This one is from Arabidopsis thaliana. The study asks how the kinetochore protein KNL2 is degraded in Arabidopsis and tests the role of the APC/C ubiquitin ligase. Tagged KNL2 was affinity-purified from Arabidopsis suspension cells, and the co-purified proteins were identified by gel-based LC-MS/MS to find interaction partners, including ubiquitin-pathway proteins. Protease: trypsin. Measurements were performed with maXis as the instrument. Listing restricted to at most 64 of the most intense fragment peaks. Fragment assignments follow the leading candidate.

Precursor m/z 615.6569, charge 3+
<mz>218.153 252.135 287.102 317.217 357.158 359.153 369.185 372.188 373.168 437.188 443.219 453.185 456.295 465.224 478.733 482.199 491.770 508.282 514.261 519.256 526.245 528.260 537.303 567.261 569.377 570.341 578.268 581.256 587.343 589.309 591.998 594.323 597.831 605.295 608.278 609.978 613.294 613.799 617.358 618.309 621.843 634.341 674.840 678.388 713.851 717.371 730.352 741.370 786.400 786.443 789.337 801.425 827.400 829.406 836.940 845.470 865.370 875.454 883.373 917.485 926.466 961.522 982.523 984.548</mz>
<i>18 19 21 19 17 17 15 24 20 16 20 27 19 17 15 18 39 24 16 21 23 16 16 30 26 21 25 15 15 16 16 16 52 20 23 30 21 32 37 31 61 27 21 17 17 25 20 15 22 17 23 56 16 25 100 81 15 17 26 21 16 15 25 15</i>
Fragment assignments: 218.153 = y2, 317.217 = y3, 359.153 = b4, 491.770 = y10++, 609.978 = p-NH3+++, 621.843 = y12++, 678.388 = y13++, 801.425 = y15++, 836.940 = y16++, 845.470 = y9, 982.523 = y10
Candidate sequences:
1. TAADMLFLHGGSDLVVAK - secure, 99%
Modified residues: none
Calculated mass: 1843.9502 Da
Mass error: -0.7 ppm
Intensity explained: 29%
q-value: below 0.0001
Observed mass: 1843.949 Da